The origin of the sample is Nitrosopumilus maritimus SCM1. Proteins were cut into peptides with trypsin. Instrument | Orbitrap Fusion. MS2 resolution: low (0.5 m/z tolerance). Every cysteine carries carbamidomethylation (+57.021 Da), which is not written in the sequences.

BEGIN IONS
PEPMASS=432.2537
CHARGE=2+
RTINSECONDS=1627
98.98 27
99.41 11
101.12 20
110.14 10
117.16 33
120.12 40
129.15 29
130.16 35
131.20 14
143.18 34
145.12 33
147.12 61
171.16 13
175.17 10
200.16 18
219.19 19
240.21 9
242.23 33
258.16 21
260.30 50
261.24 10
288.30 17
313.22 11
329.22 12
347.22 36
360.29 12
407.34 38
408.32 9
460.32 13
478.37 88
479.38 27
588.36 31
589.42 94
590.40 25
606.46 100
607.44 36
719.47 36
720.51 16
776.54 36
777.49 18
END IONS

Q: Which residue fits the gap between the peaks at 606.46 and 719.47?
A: The interval measures 113.01 and matches leucine or isoleucine (L/I), residue mass 113.08.

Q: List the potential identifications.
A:
- SGLQAFLK [firm]

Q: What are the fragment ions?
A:
mz,ion
606.46,y5
478.37,y4
147.12,y1
260.30,y2
120.12,Imm-F
407.34,y3
607.44,y5 M+1
719.47,y6
776.54,y7
117.16,a2
145.12,b2
242.23,y2-H2O
129.15,y1-H2O
479.38,y4 M+1
258.16,b3
777.49,y7 M+1
720.51,y6 M+1
460.32,y4-H2O
360.29,y6^2+
408.32,y3 M+1
240.21,b3-H2O

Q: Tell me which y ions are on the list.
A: y1, y2, y3, y4, y5, y6 and y7.